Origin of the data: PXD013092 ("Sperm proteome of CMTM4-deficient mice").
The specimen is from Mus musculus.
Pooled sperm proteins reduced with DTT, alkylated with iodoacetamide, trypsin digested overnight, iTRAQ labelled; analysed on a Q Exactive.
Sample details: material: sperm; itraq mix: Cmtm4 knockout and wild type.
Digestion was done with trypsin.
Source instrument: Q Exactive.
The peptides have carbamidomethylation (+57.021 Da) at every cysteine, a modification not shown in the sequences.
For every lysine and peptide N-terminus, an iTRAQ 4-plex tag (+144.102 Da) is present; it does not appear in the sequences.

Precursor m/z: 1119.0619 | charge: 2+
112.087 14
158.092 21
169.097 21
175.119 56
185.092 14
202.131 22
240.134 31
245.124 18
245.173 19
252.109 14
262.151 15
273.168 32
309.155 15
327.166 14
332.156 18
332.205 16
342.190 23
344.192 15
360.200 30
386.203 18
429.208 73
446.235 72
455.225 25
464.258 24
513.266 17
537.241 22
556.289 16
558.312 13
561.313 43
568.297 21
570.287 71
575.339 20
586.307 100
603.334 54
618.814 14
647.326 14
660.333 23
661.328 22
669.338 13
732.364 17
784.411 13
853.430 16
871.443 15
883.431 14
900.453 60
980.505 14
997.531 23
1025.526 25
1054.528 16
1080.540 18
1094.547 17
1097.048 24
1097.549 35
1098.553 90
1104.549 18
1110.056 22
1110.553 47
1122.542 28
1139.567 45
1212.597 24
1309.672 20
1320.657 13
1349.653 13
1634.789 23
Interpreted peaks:
- 175.12: y1 +R
- 262.15: y2 +S
- 446.24: y4 +PS
- 661.33: y6 +SQ
- 732.36: y7 +A
- 900.45: y9 +PA
- 1098.55: y11 +PT
- 1212.60: y12 +N
- 1349.65: y13 +H
- 1634.79: y16 +PTS
- 202.13: b1 +G
- 273.17: b2 +A
- 360.20: b3 +S
- 603.33: b5 +SR
- 1025.53: b9
- 1139.57: b10 +N
- 570.29: b10++
- 618.81: b11++ +P
- 669.34: b12++ +T
- 158.09: y1-NH3
- 245.12: y2-NH3
- 332.16: y3-NH3
- 429.21: y4-NH3
- 556.29: y5-H2O
- 883.43: y9-NH3
- 1080.54: y11-H2O
- 342.19: b3-H2O
- 586.31: b5-NH3
- 784.41: b7-NH3
- 871.44: b8-NH3
- 1122.54: b10-NH3
- 660.33: b12-H2O++
- 245.17: a2
- 332.21: a3
- 575.34: a5
- 997.53: a9
- 1110.06: precursor-H2O++
- 1110.55: precursor-NH3++
- 169.10: PA internal
- 185.09: PS internal
- 240.13: PAA internal
- 252.11: HN internal
- 327.17: PAAS internal
- 455.23: PAASQ internal
- 537.24: PTSHN internal
- 112.09: immonium R-NH3
Best hit: GASSRPTSHNPTPAASQPSSR
Posterior probability: 99%
Close rivals: none close
Modifications: only the fixed ones; Chemical formula: C88[13C]3H149N32[15N]O33; Theoretical neutral mass: 2236.1067 Da; Precursor mass error: +1.2 ppm; Bonds covered: 14 of 20; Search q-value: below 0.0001; Protein match: Alpha-N-acetylgalactosaminide alpha-2,6-sialyltransferase 2 (St6galnac2, C0J8I2)